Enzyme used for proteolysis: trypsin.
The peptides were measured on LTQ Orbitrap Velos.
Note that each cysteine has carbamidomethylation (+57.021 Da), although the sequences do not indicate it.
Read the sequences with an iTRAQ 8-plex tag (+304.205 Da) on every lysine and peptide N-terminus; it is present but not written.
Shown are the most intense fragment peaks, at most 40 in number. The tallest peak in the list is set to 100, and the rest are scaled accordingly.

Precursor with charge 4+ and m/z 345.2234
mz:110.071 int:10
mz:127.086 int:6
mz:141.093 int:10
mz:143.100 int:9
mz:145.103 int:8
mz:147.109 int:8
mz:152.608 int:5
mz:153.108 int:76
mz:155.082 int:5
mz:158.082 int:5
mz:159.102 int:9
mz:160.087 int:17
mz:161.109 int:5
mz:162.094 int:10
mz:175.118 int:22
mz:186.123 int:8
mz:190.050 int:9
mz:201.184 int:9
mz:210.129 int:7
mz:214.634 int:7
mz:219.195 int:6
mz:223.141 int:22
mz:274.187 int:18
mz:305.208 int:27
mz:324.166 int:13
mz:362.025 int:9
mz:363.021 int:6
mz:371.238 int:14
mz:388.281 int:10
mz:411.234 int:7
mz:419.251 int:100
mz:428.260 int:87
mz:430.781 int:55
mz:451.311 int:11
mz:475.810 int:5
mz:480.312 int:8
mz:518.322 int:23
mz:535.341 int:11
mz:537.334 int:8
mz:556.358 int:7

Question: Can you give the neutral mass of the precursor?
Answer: That works out to 1376.864 Da: (m/z − 1.00728) × 4.

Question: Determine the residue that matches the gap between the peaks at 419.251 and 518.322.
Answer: The distance between the peaks is 99.071, which fits the residue mass of valine (V), 99.068.

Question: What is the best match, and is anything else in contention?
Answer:
1. NVKGPVR, 99%

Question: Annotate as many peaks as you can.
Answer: int(GP-CO) 127.086, int(GP) 155.082, y1 175.118, y3++ 186.123, y4++ 214.634, y2 274.187, y3 371.238, y4-NH3 411.234, b1 419.251, y4 428.260, y5++ 430.781, b3++ 475.810, y6++ 480.312, b2 518.322